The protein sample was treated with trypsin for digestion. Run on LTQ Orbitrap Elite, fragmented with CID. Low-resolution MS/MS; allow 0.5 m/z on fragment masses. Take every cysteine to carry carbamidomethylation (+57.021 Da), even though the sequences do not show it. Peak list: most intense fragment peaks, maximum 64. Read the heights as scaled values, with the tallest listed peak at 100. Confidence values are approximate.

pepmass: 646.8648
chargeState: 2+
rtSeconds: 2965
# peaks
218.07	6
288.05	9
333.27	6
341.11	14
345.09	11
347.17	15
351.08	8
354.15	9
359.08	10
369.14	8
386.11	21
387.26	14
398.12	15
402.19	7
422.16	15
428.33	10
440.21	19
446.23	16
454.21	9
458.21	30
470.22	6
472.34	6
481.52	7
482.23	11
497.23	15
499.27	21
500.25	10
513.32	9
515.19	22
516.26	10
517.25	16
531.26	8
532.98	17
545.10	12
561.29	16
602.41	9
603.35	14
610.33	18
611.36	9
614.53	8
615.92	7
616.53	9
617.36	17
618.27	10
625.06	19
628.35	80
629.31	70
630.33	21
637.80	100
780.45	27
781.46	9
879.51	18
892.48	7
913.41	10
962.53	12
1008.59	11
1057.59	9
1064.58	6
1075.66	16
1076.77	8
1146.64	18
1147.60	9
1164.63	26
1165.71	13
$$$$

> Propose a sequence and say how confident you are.
KGVEVYTNALAK - 0.99

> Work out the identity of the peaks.
y2 = 218.07 | y4 = 402.19 | y5-17 = 499.27 | b5 = 513.32 | y6 = 617.36 | precursor-18^2 = 637.80 | y7 = 780.45 | y7 13C = 781.46 | y8 = 879.51 | b9 = 962.53 | y9 = 1008.59 | b10-18 = 1057.59 | b10 = 1075.66 | b10 13C = 1076.77 | b11 = 1146.64 | y11 = 1164.63 | y11 13C = 1165.71

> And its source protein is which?
Dihydrolipoyl dehydrogenase (HNR31_000918, A0A7W0BXL3), residues 230 to 241.